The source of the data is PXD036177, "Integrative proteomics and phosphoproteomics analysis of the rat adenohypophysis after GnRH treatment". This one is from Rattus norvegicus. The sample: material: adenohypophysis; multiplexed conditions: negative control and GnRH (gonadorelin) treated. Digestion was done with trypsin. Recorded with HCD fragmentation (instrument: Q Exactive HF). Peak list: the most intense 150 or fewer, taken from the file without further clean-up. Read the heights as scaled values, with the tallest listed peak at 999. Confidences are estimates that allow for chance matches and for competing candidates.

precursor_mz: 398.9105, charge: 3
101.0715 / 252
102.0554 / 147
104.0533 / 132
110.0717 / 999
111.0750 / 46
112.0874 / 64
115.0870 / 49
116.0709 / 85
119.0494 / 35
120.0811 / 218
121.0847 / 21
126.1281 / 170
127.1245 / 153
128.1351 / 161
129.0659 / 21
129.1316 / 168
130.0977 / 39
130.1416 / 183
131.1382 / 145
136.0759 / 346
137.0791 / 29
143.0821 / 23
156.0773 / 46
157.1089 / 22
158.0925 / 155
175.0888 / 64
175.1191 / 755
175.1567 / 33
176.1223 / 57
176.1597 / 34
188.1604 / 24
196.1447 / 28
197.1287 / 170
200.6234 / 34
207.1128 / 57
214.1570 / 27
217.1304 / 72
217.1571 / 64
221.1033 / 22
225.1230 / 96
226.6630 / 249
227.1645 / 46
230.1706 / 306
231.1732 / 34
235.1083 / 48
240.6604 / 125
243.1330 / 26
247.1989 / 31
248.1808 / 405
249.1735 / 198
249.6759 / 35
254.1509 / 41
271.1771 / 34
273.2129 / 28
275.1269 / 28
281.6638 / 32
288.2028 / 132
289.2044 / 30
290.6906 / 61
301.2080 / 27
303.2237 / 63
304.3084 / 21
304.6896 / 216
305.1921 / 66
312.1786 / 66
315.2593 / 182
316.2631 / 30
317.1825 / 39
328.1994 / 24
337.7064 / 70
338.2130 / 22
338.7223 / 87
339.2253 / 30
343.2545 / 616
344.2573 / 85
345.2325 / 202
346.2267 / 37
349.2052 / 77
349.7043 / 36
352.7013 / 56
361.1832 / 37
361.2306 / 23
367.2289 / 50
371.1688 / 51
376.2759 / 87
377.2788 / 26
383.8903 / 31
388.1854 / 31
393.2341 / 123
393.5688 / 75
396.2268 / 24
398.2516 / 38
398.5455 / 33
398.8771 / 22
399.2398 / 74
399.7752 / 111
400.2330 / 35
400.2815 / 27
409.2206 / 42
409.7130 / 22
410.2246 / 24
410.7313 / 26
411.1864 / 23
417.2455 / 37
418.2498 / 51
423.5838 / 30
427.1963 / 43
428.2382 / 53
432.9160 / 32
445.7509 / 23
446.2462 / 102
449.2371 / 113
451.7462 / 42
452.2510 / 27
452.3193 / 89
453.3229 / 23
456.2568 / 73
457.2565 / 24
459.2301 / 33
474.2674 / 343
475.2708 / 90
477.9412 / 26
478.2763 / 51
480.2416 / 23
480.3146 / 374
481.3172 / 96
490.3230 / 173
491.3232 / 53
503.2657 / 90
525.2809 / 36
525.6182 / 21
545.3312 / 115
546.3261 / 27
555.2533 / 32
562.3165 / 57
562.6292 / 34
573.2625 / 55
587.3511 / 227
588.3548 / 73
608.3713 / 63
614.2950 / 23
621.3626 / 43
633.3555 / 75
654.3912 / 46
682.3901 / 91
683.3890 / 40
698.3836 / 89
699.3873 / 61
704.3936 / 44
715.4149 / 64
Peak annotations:
| m/z | ion |
|---|---|
| 175.1191 | y(1) |
| 288.2028 | y(2) |
| 474.2674 | y(4) |
| 587.3511 | y(5) |
| 715.4149 | y(6) |
| 343.2545 | b(1) |
| 480.3146 | b(2) |
| 240.6604 | b(2) 2+ |
| 608.3713 | b(3) |
| 304.6896 | b(3) 2+ |
| 361.2306 | b(4) 2+ |
| 157.1089 | y(1)-H2O |
| 158.0925 | y(1)-NH3 |
| 271.1771 | y(2)-NH3 |
| 328.1994 | y(3)-NH3 |
| 456.2568 | y(4)-H2O |
| 698.3836 | y(6)-NH3 |
| 349.2052 | y(6)-H2O 2+ |
| 445.7509 | b(6)-NH3 2+ |
| 315.2593 | a(1) |
| 452.3193 | a(2) |
| 393.2341 | prec-NH3 3+ |
| 225.1230 | int LE-H2O |
| 243.1330 | int LE |
| 101.0715 | immonium Q |
| 102.0554 | immonium E |
| 110.0717 | immonium H |
| 112.0874 | immonium R-NH3 |
| 230.1706 | cleaved tag |
| 126.1281 | reporter |
| 127.1245 | reporter |
| 128.1351 | reporter |
| 129.1316 | reporter |
| 130.1416 | reporter |
| 131.1382 | reporter |
| 111.0750 | immonium H iso1 |
| 176.1223 | y(1) iso1 |
| 231.1732 | cleaved tag iso1 |
| 289.2044 | y(2) iso1 |
| 305.1921 | b(3) 2+ iso1 |
| 316.2631 | a(1) iso1 |
| 344.2573 | b(1) iso1 |
| 349.7043 | y(6)-H2O 2+ iso1 |
| 393.5688 | prec-NH3 3+ iso1 |
| 453.3229 | a(2) iso1 |
| 457.2565 | y(4)-H2O iso1 |
| 475.2708 | y(4) iso1 |
| 481.3172 | b(2) iso1 |
| 588.3548 | y(5) iso1 |
| 699.3873 | y(6)-NH3 iso1 |
Rank 1: (tmt)-LHQLEGLR (prob. 0.99)
Elemental formula: C50[13C]4H92N15[15N]O14 | Calculated monoisotopic mass: 1193.7083 Da | Precursor error: +1.1 ppm | Bonds covered: 6 of 7 | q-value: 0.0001 | From protein: Molybdenum cofactor biosynthesis protein 1 (Mocs1, A6JIC9) | Protein positions: 142-149 | Order not fixed by the main ion series: E5-G6